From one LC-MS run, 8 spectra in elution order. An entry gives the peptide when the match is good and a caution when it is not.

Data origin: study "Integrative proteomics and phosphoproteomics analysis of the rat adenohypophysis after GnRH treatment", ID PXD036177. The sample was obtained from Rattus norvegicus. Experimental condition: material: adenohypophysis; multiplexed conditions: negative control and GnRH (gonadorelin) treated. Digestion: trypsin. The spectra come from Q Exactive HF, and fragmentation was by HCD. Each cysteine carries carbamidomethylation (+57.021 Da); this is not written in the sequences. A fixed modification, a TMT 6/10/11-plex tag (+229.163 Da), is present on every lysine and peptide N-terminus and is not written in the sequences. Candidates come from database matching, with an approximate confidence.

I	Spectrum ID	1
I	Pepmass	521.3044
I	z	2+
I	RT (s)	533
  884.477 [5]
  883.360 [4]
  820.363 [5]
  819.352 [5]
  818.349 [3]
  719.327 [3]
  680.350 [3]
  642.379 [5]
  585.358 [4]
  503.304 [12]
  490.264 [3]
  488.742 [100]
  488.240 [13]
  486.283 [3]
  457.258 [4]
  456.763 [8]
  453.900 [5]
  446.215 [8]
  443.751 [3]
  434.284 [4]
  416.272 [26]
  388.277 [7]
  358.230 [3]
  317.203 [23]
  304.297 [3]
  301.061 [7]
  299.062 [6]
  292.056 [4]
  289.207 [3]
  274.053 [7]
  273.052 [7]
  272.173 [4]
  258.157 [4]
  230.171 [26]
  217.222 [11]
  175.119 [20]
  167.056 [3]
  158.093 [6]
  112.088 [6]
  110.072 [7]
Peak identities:
ion	m/z
imm R-NH3	112.088
y1-NH3	158.093
y1	175.119
whole tag	230.171
b1	358.230
y4	457.258
b3	585.358
b4	642.379
Leading candidate: QQVGPQR
Chance of being right: 85%
Also possible: n/a
Calculated mass: 1040.5930 Da
Error: +1.2 ppm
Intensity explained: 19%
Bonds covered: 4 of 6
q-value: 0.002

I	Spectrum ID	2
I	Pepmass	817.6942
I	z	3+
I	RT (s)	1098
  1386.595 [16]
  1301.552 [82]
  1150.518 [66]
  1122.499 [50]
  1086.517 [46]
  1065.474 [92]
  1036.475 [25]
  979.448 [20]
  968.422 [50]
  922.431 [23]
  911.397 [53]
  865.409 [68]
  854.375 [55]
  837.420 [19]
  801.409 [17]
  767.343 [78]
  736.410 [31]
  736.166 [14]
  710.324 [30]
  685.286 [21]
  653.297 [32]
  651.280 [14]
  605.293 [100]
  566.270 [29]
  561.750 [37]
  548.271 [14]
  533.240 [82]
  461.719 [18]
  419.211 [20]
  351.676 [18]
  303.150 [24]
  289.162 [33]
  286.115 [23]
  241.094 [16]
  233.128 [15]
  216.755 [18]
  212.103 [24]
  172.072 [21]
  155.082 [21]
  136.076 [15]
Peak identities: -
Leading candidate: none found

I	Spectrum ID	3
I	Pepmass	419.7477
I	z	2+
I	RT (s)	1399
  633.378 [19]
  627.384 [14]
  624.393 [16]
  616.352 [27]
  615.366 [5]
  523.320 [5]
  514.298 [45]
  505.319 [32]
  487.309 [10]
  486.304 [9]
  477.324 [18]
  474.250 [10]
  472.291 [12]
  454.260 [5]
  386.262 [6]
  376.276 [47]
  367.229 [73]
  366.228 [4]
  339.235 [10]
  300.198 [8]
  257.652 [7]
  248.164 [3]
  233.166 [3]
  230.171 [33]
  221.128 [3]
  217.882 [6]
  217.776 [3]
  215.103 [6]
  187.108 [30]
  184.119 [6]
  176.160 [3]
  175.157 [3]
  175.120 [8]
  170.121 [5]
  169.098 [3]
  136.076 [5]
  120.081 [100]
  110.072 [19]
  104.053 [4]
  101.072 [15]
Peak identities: -
Leading candidate: no reliable match

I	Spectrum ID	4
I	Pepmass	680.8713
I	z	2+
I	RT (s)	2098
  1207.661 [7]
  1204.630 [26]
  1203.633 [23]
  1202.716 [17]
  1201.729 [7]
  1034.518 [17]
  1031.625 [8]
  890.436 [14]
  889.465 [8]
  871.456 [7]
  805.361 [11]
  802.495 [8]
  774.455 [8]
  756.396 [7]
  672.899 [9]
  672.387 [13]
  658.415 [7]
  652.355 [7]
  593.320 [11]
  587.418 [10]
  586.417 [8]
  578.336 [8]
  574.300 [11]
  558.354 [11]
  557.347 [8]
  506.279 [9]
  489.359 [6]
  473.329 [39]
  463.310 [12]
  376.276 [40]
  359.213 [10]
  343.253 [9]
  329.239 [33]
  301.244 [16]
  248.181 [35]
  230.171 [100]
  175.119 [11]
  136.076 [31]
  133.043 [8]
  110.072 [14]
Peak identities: -
Leading candidate: not identified

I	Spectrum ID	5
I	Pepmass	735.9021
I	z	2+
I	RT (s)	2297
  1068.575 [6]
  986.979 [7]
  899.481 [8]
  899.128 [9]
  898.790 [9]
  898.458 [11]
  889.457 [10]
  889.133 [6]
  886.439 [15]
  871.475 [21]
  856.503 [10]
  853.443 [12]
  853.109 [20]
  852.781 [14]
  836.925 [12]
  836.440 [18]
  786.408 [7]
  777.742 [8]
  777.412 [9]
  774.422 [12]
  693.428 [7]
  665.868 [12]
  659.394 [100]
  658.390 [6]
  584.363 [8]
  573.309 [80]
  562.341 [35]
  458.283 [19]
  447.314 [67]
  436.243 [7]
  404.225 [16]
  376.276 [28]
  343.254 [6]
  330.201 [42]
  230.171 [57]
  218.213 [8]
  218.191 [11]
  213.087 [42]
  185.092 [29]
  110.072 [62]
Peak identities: -
Leading candidate: unknown
Part of the spectrum fits: IDDPTDSKPEDWDKPEHIPDPDAK [z=5] - y1 376.276, y2 447.314, b2 458.283, y3 562.341, b3 573.309, y4 659.394, y5 774.422, y6 871.475, b6 886.439

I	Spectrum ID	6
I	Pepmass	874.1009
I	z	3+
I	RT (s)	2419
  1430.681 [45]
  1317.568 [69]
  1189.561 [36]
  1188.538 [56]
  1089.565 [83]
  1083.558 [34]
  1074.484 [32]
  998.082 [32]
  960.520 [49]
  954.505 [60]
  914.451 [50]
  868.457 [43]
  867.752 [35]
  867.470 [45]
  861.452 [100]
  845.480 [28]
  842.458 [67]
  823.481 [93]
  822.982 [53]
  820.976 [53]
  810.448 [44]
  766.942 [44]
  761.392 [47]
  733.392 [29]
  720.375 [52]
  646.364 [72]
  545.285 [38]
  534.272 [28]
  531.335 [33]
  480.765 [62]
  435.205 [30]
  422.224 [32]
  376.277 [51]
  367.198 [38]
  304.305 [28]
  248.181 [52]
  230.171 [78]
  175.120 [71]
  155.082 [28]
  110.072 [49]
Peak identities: -
Leading candidate: not identified

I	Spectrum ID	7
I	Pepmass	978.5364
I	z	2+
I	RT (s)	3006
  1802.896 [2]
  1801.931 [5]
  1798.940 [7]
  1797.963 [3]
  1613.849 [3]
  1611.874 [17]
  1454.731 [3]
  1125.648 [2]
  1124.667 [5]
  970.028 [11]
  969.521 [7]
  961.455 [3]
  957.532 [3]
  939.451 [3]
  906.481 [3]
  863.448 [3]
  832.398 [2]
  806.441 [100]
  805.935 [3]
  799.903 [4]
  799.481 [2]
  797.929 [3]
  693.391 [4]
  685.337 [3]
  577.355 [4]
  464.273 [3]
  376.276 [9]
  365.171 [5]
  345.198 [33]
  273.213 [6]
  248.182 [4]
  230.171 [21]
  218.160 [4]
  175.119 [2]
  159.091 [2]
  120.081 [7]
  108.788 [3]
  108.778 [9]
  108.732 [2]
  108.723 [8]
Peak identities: -
Leading candidate: unknown

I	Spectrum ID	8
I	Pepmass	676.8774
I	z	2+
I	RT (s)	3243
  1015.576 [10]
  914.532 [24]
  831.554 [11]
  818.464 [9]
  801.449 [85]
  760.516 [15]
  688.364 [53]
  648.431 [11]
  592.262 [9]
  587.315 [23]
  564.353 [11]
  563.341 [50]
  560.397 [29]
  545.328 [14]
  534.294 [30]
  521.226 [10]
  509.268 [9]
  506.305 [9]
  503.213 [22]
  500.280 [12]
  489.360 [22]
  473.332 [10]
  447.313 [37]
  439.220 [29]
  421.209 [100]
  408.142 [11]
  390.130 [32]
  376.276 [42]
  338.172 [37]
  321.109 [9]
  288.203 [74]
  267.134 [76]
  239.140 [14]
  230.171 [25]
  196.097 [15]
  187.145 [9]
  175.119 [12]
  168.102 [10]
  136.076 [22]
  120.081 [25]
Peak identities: -
Leading candidate: no reliable match